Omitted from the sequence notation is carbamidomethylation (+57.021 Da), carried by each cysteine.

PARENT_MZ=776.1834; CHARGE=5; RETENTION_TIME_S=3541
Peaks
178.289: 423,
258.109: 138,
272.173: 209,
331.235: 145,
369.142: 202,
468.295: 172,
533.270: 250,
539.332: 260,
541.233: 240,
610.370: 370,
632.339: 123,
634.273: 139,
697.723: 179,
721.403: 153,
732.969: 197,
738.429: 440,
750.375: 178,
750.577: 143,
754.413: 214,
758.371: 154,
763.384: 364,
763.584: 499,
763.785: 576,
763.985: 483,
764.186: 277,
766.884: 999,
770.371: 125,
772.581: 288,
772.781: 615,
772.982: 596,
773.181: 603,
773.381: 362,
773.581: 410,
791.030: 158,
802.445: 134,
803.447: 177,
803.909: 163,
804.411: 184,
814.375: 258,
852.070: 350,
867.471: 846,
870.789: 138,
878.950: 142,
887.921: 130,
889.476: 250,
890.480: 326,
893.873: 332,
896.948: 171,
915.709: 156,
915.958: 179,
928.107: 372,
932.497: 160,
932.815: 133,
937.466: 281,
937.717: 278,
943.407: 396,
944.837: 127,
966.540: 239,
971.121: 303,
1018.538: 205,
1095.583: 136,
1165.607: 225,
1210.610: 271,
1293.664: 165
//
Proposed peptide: MSM[+15.9949]GHEVVGHWFNEEVKENLALLDEVEQAAHALK
How sure: 50%
Other candidates: M[+15.9949]SMGHEVVGHWFNEEVKENLALLDEVEQAAHALK (45%)
Protein: UPF0231 protein YacL (yacL, P0A8E6)
Measured neutral mass: 3875.881 Da
Labelled peaks (first sequence): 258.109 EQ internal, 331.235 y3, 468.295 y4, 539.332 y5, 541.233 b10^2+, 610.370 y6, 634.273 b11^2+, 697.723 y19^3+, 721.403 y7-NH3, 738.429 y7, 754.413 y14^2+, 763.384 precursor-CH4SO^5+, 763.584 precursor-CH4SO^5+ M+1, 763.785 precursor-CH4SO^5+ M+2, 763.985 precursor-CH4SO^5+ M+3, 772.581 precursor-H2O^5+, 772.781 precursor-NH3^5+, 772.982 precursor-NH3^5+ M+1, 773.181 precursor-NH3^5+ M+2, 773.381 precursor-NH3^5+ M+3, 802.445 y15-NH3^2+, 814.375 b21^3+, 852.070 b22^3+, 867.471 y8, 870.789 y23^3+, 893.873 b15^2+, 928.107 b24^3+, 932.497 y17^2+, 932.815 y24^3+, 943.407 b16^2+, 966.540 y9, 971.121 b25^3+, 1095.583 y10, 1210.610 y11

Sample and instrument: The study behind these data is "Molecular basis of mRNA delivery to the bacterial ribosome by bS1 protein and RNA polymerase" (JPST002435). The biological source of the sample is Escherichia coli. Whole-cell cross-linking of E. coli, RpoB pull-down, digestion, peptide size-exclusion chromatography fractionation; LC-MS/MS on Orbitrap Fusion Lumos. Conditions of this sample: fraction: peptide SEC fraction 6. The sample was digested using trypsin. The instrument was Orbitrap Fusion Lumos, and the fragmentation method was HCD.